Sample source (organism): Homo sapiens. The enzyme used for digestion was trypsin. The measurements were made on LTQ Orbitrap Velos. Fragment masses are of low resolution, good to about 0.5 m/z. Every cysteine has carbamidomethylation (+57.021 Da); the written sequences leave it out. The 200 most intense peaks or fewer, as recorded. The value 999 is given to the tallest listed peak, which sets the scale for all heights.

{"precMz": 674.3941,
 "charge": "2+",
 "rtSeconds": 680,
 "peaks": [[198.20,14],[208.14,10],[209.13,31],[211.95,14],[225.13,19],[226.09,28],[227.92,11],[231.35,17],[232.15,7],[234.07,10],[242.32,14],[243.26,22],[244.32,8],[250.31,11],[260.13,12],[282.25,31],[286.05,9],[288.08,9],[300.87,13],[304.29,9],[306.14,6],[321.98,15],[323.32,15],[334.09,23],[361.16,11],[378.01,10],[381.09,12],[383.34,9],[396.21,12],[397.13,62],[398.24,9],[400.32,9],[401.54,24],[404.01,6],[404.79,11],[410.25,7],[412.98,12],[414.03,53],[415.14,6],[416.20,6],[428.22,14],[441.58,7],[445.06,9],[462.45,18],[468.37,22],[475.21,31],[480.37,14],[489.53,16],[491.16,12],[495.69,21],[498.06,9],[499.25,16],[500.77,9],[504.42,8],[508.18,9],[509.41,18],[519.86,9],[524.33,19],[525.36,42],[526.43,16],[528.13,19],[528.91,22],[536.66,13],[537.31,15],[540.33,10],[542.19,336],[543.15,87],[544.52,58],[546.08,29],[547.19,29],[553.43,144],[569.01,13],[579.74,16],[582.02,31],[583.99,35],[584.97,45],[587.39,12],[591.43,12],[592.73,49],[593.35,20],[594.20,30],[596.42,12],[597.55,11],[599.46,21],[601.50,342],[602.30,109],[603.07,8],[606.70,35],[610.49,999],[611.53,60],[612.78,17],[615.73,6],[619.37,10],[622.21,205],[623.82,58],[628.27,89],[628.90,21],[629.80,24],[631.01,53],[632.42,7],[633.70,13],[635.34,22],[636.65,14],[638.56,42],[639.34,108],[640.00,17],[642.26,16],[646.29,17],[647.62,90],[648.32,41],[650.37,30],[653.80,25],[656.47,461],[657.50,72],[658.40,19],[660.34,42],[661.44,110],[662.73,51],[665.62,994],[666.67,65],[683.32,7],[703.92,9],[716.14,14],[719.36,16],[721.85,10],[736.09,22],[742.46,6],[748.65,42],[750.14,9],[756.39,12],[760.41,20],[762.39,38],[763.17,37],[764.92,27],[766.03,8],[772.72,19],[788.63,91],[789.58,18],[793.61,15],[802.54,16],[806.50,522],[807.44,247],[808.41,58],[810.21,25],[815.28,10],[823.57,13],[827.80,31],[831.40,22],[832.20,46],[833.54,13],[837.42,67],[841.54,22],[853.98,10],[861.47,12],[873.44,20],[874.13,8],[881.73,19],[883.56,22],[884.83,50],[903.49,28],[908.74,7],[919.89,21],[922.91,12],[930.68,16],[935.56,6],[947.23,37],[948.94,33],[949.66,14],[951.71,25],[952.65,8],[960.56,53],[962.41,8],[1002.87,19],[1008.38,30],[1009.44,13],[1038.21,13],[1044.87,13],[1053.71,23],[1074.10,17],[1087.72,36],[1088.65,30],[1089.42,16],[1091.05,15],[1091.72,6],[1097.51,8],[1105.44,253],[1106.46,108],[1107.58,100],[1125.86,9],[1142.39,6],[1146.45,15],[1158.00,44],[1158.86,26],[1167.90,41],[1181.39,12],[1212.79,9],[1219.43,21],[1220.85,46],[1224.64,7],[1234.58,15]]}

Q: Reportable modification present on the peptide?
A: No, nothing to report.

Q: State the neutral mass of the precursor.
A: Neutral mass: 1346.774 Da; formula: (m/z − 1.00728) × 2.

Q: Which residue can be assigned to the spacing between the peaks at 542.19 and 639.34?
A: The gap amounts to 97.15; the matching residue is proline (P) at residue mass 97.05.

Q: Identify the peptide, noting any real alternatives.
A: KNPSDPKLAHLK
Estimated confidence: 99%
Next best: n/a

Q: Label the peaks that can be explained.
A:
b2-NH3: 226.09
y3: 397.13
y3 iso1: 398.24
y4: 468.37
b5: 542.19
b5 iso1: 543.15
y10^2: 553.43
b11^2 or y11-H2O^2: 601.50
y11^2: 610.49
b6-NH3: 622.21
b6: 639.34
prec-H2O^2: 665.62
y7: 806.50
y7 iso1: 807.44
y8-H2O: 903.49
y10: 1105.44
y10 iso1: 1106.46

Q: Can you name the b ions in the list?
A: b5 and b6.

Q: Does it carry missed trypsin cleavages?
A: The number of missed sites is 2: after K1 and K7.

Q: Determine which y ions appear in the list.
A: y3, y4, y7, y10 and y11.